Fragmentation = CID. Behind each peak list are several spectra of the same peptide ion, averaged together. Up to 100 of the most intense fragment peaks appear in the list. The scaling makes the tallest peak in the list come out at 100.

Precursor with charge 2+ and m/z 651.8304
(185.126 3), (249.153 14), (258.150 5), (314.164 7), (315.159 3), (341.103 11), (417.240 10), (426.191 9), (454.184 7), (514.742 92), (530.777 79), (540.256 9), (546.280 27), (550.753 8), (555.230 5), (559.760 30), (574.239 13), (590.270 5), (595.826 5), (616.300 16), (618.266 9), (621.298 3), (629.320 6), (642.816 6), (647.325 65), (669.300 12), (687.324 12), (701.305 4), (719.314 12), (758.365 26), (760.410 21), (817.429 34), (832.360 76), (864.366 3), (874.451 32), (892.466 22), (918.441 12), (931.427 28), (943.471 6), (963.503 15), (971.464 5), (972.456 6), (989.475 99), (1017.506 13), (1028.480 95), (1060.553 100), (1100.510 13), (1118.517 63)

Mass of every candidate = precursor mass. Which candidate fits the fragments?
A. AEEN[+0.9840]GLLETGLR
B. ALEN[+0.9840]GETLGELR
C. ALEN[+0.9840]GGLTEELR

(C)

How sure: almost certain
Peak assignments: 185.126 b2, 314.164 b3, 417.240 y3, 546.280 y4, 550.753 y10-H2O^2, 559.760 y10^2, 616.300 y11^2, 629.320 y5-H2O, 642.816 parent-H2O^2, 647.325 y5, 760.410 y6, 817.429 y7, 874.451 y8, 971.464 y9-H2O, 972.456 y9-NH3, 989.475 y9, 1100.510 y10-H2O, 1118.517 y10